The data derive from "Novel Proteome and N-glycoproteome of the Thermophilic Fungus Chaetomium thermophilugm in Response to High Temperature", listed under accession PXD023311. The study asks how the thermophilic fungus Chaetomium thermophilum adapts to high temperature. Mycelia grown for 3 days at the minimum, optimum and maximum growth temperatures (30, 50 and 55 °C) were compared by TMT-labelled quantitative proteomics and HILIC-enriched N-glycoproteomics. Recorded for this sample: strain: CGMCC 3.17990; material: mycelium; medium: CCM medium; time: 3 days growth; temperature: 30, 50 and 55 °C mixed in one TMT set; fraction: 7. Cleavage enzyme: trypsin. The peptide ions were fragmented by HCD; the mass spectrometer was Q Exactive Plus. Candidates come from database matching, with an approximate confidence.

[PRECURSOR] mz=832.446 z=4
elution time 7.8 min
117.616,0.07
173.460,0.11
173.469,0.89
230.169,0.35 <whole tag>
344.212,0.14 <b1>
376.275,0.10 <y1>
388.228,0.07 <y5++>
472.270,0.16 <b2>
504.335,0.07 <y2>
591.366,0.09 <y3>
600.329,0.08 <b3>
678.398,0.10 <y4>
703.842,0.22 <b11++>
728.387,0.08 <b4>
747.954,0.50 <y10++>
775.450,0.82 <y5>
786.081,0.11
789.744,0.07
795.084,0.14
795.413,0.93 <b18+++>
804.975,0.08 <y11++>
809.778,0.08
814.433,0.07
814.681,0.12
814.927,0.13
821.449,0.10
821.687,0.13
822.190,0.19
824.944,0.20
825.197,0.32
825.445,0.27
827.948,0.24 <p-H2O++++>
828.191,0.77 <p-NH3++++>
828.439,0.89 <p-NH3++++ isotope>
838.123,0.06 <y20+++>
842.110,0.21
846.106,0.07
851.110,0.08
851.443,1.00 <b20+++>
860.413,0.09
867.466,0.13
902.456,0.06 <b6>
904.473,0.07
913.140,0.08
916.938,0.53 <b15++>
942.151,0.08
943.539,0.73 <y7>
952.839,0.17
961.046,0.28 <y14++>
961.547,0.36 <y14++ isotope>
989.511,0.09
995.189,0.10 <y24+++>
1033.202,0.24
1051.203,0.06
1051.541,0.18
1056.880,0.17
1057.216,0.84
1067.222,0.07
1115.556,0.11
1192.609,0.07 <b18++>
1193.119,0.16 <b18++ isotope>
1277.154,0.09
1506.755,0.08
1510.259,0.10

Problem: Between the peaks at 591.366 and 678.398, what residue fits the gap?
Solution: The interval measures 87.032 and matches serine (S), residue mass 87.032.

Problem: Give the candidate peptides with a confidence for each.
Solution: [TMT6plex]-NQQQSSSSSSRPSQNPPK[TMT6plex]PAPSSQK[TMT6plex]
Chance of being right: 0.99